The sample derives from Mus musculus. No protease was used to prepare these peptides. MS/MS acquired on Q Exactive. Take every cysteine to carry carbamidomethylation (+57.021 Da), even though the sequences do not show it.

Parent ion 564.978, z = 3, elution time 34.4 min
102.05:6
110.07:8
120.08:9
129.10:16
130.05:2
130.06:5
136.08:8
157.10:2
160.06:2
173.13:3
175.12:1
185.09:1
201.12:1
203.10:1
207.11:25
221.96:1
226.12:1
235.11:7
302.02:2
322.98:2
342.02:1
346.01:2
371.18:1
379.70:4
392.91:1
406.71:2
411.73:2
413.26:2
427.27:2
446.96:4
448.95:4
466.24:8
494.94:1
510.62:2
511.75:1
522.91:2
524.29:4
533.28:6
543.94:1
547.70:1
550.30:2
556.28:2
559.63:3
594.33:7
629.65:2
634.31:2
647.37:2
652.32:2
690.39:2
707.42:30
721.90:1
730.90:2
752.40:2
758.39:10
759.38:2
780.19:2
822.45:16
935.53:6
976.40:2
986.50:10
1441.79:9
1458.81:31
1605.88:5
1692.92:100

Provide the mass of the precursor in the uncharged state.
1691.912 Da, from (m/z − 1.00728) × 3.

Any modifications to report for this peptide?
Nope.

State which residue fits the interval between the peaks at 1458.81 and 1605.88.
With a residue mass of 147.07, phenylalanine (F) matches the gap of 147.07.

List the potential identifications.
SFARAPQLDLKRQY [99%]

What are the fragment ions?
466.24: y3, 594.33: y4, 707.42: y5, 822.45: y6, 411.73: y6(2+), 935.53: y7, 1458.81: y12, 1605.88: y13, 235.11: b2, 533.28: b5, 758.39: b7, 379.70: b7(2+), 986.50: b9, 550.30: b10(2+), 690.39: y5-NH3, 1441.79: y12-NH3, 371.18: b7-NH3(2+), 207.11: a2, 1692.92: p, 226.12: int. PQ, 413.26: int. KRQ, 120.08: F immonium, 136.08: Y immonium

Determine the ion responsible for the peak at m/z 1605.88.
Identity of m/z 1605.88: y13 - the last 13 residues (FARAPQLDLKRQY), charge 1+.